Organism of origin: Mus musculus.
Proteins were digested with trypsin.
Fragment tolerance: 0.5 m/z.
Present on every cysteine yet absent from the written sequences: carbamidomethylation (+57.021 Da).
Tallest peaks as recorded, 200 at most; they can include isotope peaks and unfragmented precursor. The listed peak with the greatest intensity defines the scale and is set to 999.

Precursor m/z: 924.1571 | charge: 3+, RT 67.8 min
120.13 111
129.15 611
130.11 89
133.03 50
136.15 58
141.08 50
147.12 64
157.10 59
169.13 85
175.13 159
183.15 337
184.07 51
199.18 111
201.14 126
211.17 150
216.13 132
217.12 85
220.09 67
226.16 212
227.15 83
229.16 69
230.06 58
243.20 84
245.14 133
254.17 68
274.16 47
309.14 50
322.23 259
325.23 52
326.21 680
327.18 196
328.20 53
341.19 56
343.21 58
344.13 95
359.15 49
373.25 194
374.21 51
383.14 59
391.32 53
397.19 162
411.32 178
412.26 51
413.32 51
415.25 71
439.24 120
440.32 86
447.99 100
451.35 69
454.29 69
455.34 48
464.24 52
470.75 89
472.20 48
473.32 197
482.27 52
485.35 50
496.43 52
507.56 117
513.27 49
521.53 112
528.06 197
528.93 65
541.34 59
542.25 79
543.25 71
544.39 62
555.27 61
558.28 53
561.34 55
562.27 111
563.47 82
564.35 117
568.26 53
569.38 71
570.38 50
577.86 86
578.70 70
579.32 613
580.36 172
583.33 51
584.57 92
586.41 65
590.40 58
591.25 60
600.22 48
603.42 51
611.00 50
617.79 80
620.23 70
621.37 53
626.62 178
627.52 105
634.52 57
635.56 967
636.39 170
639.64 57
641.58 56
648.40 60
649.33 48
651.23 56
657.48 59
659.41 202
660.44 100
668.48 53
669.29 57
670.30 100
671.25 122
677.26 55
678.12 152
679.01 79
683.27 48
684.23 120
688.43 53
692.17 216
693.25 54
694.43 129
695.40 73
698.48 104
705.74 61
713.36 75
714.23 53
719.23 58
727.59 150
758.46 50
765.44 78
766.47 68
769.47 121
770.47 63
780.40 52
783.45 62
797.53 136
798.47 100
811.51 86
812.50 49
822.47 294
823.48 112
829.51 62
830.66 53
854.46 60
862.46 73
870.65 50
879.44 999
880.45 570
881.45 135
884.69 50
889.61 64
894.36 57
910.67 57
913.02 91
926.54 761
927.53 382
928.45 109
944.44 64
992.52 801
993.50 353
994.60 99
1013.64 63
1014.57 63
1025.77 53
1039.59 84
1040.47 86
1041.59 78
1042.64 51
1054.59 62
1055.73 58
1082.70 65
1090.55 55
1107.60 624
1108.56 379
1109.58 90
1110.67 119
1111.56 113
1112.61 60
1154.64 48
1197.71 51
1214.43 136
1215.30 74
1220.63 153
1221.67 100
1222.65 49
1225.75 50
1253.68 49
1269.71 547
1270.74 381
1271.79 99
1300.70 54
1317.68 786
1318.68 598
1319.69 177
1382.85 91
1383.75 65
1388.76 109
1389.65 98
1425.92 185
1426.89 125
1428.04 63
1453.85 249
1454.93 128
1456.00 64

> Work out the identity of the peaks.
immonium F (120.13), y1-H2O (157.10), y1 (175.13), b2 (216.13), y3^2 (226.16), y2 (322.23), b3-H2O (326.21), b3 (344.13), b8^2 (447.99), y3 (451.35), b9^2 (521.53), y4-H2O (561.34), y4-NH3 (562.27), b10^2 (577.86), y4 (579.32), y4+i (580.36), b11^2 (635.56), y12^2 (659.41), b12^2 (692.17), y5 (694.43), y5+i (695.40), b13^2 (727.59), y6 (765.44), a7 (769.47), b7 (797.53), y7 (822.47), y7+i (823.48), y8 (879.44), y8+i (880.45), y9 (992.52), y9+i (993.50), y10-NH3 (1090.55), y10 (1107.60), y10+i (1108.56), b10 (1154.64), y22^2 (1214.43), y11 (1220.63), y11+i (1221.67), b11 (1269.71), b11+i (1270.74), y12 (1317.68), y12+i (1318.68), b12 (1382.85), b12+i (1383.75), y13 (1388.76), y13+i (1389.65), b13 (1453.85), b13+i (1454.93)

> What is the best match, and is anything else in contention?
TNKPSRLPFLDIAPLDIGGADQEFR - 99%

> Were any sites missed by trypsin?
Cleavage was missed after R6, for a total of 1.

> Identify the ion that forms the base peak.
Peak m/z 879.44 -> y8: the last 8 residues (GGADQEFR), charge 1+.

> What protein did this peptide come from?
Collagen alpha-2(I) chain (Col1a2, Q01149), residues 1339 to 1363.